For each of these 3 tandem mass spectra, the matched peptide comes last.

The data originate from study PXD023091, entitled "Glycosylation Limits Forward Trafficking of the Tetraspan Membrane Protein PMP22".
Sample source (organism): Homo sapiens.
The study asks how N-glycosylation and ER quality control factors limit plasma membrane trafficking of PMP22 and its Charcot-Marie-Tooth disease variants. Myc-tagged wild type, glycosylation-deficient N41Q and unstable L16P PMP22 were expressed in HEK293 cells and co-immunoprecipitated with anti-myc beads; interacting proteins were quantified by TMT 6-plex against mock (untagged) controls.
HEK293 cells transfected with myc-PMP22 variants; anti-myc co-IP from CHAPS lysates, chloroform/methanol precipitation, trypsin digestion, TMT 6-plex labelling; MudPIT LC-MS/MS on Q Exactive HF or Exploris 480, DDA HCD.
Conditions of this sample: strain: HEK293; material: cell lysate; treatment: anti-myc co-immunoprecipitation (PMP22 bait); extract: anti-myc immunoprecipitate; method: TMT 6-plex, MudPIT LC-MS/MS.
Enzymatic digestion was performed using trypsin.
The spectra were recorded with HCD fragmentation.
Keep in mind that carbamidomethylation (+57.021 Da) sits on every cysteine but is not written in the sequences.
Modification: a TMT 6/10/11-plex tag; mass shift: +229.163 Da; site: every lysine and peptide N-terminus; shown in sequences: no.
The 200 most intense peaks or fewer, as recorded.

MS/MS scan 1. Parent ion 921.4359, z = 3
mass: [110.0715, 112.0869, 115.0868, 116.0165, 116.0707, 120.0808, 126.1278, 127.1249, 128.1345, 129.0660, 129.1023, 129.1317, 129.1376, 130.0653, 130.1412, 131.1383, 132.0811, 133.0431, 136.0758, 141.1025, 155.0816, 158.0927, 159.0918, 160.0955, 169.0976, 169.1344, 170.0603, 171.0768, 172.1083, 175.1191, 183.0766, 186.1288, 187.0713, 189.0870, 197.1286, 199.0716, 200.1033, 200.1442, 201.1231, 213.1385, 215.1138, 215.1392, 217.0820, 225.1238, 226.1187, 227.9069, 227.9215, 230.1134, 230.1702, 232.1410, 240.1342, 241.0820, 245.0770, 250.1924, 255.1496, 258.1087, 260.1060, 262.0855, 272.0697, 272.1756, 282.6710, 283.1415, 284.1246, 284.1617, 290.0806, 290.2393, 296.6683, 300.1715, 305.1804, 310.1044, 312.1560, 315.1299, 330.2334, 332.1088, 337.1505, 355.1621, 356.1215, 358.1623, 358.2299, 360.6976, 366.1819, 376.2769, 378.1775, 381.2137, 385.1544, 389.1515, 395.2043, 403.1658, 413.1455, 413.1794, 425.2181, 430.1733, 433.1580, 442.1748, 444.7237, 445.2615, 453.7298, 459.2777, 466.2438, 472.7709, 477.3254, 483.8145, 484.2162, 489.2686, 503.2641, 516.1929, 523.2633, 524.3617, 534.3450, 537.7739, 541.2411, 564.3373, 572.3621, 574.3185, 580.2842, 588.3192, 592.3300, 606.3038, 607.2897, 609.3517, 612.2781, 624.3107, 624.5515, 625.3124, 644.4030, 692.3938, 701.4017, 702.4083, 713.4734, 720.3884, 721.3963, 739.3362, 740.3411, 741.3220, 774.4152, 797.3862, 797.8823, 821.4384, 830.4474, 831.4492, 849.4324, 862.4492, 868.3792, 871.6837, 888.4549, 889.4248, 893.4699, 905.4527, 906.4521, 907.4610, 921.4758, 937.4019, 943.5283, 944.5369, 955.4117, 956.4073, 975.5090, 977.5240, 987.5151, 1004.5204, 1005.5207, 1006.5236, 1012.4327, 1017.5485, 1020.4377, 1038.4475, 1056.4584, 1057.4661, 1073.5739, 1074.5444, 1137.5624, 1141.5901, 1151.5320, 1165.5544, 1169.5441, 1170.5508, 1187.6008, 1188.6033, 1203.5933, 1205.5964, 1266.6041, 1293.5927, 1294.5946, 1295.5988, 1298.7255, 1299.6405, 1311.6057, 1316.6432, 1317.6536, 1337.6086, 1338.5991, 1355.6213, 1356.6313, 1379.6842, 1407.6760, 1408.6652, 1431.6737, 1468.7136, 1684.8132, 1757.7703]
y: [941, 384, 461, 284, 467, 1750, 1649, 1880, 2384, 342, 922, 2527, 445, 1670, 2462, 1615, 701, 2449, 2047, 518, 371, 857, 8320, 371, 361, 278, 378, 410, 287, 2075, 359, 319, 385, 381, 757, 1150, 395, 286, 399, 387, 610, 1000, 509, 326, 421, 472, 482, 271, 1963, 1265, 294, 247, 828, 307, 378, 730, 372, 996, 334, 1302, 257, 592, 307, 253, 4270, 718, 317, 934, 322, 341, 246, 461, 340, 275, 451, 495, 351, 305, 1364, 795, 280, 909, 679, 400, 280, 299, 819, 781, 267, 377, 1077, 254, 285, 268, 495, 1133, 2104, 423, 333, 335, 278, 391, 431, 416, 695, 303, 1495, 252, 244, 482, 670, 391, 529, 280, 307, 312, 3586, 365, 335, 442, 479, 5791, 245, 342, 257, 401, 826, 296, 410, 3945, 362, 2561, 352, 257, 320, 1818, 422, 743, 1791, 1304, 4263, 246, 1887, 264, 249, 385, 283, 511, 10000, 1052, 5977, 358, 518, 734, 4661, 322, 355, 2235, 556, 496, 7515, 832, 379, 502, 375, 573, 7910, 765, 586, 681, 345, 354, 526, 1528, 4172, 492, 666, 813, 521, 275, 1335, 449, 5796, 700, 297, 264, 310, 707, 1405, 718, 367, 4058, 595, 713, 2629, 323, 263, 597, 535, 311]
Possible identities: {"QSFQEGVCEIWLTSEDTGAYGR": "99%"}
Interpreted peaks: 906.4521 -> b6; 159.0918 -> imm(W); 1056.4584 -> y10; 1005.5207 -> b7; 1294.5946 -> b9; 624.3107 -> y6; 955.4117 -> y9; 290.0806 -> int. CE; 849.4324 -> b5; 1169.5441 -> y11; 1355.6213 -> y12; 720.3884 -> b4; 592.3300 -> b3; 1407.6760 -> b10; 739.3362 -> y7; 129.1317 -> tag reporter; 130.1412 -> tag reporter; 133.0431 -> imm(C(cam)); 128.1345 -> tag reporter; 977.5240 -> a7; 175.1191 -> y1; 136.0758 -> imm(Y); 230.1702 -> whole tag; 868.3792 -> y8; 127.1249 -> tag reporter; 120.0808 -> imm(F); 126.1278 -> tag reporter; 131.1383 -> tag reporter; 1165.5544 -> b8; 523.2633 -> y5; 358.2299 -> b1; 1266.6041 -> a9; 272.1756 -> int. IW-CO; 232.1410 -> y2; 199.0716 -> int. SE-H2O; 445.2615 -> b2; 907.4610 -> b6 M+1; 215.1392 -> int. LT; 262.0855 -> int. CE-CO; 300.1715 -> int. IW; 158.0927 -> y1-NH3; 1006.5236 -> b7 M+1; 245.0770 -> int. ED; 395.2043 -> y3; 403.1658 -> int. CEI; 1057.4661 -> y10 M+1; 197.1286 -> int. LT-H2O; 821.4384 -> a5; 258.1087 -> int. QE; 1337.6086 -> y12-H2O; 1379.6842 -> a10; 1295.5988 -> b9 M+1; 378.1775 -> y3-NH3; 215.1138 -> y2-NH3; 1468.7136 -> y13; 1356.6313 -> y12 M+1; 1038.4475 -> y10-H2O; 987.5151 -> b7-H2O; 1151.5320 -> y11-H2O; 217.0820 -> int. SE; 1170.5508 -> y11 M+1; 315.1299 -> int. QEG; 129.1376 -> tag reporter; 171.0768 -> int. TS-H2O; 692.3938 -> a4; 564.3373 -> a3; 187.0713 -> int. EG; 889.4248 -> b6-NH3; 112.0869 -> imm(R-NH3); 189.0870 -> int. TS; 260.1060 -> int. VC; 160.0955 -> imm(W) M+1; 606.3038 -> y6-H2O; 721.3963 -> b4 M+1; 937.4019 -> y9-H2O; 740.3411 -> y7 M+1; 1137.5624 -> a8; 129.0660 -> int. GA; 625.3124 -> y6 M+1; 330.2334 -> a1; 607.2897 -> y6-NH3; 272.0697 -> int. CE-H2O; 466.2438 -> y4; 956.4073 -> y9 M+1; 1757.7703 -> y15; 389.1515 -> int. VCE; 433.1580 -> int. TSED; 385.1544 -> int. CEI-H2O; 574.3185 -> b3-H2O; 332.1088 -> int. SED; 230.1134 -> int. TGA

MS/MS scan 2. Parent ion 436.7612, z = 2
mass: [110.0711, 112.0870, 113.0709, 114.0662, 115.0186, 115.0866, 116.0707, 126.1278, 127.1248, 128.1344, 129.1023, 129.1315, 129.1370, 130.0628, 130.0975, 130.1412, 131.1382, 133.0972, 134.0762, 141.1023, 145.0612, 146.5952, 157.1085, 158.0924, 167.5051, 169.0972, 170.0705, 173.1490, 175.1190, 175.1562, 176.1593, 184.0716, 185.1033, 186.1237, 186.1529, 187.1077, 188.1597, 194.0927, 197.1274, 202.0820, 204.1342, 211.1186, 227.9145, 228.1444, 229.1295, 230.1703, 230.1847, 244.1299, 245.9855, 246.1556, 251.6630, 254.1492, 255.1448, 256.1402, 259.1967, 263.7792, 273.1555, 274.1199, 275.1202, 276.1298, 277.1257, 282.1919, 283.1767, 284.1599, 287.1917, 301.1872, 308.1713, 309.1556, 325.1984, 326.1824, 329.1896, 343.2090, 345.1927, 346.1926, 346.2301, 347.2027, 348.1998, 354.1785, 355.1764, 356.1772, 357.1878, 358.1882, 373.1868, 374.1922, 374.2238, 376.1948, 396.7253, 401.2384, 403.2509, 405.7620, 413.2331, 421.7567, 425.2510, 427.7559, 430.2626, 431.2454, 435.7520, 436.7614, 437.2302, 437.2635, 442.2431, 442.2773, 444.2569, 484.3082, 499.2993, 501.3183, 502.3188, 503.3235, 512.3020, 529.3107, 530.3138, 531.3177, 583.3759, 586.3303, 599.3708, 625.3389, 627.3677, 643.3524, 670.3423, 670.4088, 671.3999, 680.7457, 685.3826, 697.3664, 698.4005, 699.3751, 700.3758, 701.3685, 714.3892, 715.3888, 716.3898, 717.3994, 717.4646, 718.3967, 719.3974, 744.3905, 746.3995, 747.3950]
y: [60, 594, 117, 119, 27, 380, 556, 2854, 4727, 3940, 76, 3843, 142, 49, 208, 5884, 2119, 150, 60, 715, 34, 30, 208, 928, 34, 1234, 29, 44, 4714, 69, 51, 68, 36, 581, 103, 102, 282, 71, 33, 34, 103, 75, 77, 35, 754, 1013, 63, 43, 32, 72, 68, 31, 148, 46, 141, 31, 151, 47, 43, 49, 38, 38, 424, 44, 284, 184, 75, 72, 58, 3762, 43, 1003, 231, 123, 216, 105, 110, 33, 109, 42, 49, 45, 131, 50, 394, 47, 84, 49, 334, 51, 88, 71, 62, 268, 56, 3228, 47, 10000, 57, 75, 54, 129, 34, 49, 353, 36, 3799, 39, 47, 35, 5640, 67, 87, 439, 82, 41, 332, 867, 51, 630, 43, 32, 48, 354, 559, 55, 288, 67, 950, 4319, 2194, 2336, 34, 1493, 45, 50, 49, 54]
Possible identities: {"GSGVPAR": "99%"}
Interpreted peaks: 436.7614 -> precursor++; 130.1412 -> tag reporter; 530.3138 -> b4; 127.1248 -> tag reporter; 175.1190 -> y1; 128.1344 -> tag reporter; 129.1315 -> tag reporter; 502.3188 -> a4; 326.1824 -> y3-NH3; 431.2454 -> b3; 126.1278 -> tag reporter; 131.1382 -> tag reporter; 169.0972 -> int. PA; 230.1703 -> whole tag; 343.2090 -> y3; 158.0924 -> y1-NH3; 229.1295 -> y2-NH3; 141.1023 -> int. PA-CO; 670.4088 -> a6; 112.0870 -> imm(R-NH3); 698.4005 -> b6; 586.3303 -> y6; 374.2238 -> b2; 499.2993 -> y5; 403.2509 -> a3; 627.3677 -> b5; 287.1917 -> b1; 427.7559 -> precursor-H2O++; 346.2301 -> a2; 157.1085 -> y1-H2O; 129.1370 -> tag reporter; 259.1967 -> a1; 442.2773 -> y4; 413.2331 -> b3-H2O; 599.3708 -> a5; 437.2635 -> precursor++ M+1; 246.1556 -> y2; 531.3177 -> b4 M+1; 425.2510 -> y4-NH3; 325.1984 -> y3-H2O; 512.3020 -> b4-H2O; 244.1299 -> int. SGV; 503.3235 -> a4 M+1; 228.1444 -> y2-H2O; 145.0612 -> int. SG; 197.1274 -> int. VP; 254.1492 -> int. GVP

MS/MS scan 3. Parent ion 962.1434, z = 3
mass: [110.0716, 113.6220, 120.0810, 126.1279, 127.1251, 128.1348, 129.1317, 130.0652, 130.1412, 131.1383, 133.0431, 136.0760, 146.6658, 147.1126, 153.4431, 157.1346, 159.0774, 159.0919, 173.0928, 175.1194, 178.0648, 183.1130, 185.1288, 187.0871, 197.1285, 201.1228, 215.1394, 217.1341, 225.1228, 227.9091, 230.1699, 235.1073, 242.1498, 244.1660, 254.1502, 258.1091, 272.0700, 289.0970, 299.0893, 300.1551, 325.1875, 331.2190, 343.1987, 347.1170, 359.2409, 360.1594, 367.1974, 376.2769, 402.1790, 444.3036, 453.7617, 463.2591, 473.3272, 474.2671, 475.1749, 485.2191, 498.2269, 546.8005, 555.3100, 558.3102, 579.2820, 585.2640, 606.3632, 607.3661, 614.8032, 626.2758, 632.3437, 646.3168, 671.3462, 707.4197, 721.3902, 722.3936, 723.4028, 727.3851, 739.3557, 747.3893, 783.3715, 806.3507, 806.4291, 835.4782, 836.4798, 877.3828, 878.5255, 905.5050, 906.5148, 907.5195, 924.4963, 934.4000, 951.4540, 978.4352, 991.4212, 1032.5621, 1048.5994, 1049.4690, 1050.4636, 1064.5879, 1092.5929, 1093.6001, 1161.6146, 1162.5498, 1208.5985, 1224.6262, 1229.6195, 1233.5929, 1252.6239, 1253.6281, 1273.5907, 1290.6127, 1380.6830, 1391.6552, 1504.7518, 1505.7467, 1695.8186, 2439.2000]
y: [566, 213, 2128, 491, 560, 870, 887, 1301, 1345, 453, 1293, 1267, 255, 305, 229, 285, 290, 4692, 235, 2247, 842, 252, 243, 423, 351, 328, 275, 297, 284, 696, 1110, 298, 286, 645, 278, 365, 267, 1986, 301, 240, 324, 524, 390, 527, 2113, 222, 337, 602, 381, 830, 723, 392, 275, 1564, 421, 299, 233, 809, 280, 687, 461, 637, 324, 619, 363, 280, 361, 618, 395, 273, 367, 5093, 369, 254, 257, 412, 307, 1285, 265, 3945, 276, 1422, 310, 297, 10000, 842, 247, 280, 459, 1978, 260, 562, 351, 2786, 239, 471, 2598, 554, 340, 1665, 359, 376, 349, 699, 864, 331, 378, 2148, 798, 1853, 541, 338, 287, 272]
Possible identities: {"TIYDIAWCQLTGALATACGDDAIR": "99%"}
Interpreted peaks: 906.5148 -> b6; 722.3936 -> b4; 159.0919 -> imm(W); 835.4782 -> b5; 1049.4690 -> y10; 1092.5929 -> b7; 175.1194 -> y1; 1290.6127 -> y13; 359.2409 -> y3; 289.0970 -> int. CQ; 978.4352 -> y9; 1391.6552 -> y14; 1162.5498 -> y11; 474.2671 -> y4; 877.3828 -> y8; 130.1412 -> tag reporter; 133.0431 -> imm(C(cam)); 806.3507 -> y7; 136.0760 -> imm(Y); 230.1699 -> whole tag; 129.1317 -> tag reporter; 128.1348 -> tag reporter; 1252.6239 -> b8; 907.5195 -> b6 M+1; 444.3036 -> b2; 1380.6830 -> b9; 1233.5929 -> y12; 607.3661 -> b3; 646.3168 -> y6; 127.1251 -> tag reporter; 1093.6001 -> b7 M+1; 1504.7518 -> y15; 347.1170 -> int. WC; 331.2190 -> b1; 126.1279 -> tag reporter; 131.1383 -> tag reporter; 475.1749 -> int. WCQ; 343.1987 -> int. QLT; 402.1790 -> int. CQL; 1273.5907 -> y13-NH3; 1224.6262 -> a8; 723.4028 -> b4 M+1; 197.1285 -> int. LT-H2O; 1505.7467 -> y15 M+1; 1253.6281 -> b8 M+1; 325.1875 -> int. QLT-H2O; 878.5255 -> a6; 159.0774 -> int. TG; 242.1498 -> int. QL; 157.1346 -> int. IA-CO; 836.4798 -> b5 M+1; 215.1394 -> int. LT; 185.1288 -> int. IA; 300.1551 -> int. DIA; 1050.4636 -> y10 M+1; 173.0928 -> int. AT